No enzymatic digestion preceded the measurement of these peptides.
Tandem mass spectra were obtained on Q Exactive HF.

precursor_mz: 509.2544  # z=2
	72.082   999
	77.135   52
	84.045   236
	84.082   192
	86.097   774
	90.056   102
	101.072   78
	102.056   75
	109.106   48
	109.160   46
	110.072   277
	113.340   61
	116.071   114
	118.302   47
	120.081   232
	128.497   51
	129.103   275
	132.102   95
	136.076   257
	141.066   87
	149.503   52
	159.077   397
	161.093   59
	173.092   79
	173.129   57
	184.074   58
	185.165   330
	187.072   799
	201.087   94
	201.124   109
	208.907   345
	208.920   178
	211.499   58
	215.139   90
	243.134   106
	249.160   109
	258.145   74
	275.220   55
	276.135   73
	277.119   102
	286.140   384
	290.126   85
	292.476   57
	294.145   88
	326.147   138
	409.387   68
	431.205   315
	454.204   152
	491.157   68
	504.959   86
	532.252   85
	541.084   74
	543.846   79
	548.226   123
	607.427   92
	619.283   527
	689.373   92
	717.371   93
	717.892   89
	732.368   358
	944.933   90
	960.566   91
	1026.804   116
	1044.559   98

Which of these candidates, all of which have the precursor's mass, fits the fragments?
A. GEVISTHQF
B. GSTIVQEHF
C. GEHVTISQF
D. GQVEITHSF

Pick A, GEVISTHQF.

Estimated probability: 0.99
Fragment ions: 294.145 y2, 431.205 y3, 532.252 y4, 619.283 y5, 732.368 y6, 187.072 b2, 286.140 b3, 276.135 y2-H2O, 277.119 y2-NH3, 159.077 a2, 258.145 a3, 173.129 internal-IS-CO, 201.124 internal-IS, 326.147 internal-STH, 454.204 internal-STHQ, 72.082 imm. V, 84.045 imm. E-H2O, 86.097 imm. L/I, 101.072 imm. Q, 102.056 imm. E, 110.072 imm. H, 120.081 imm. F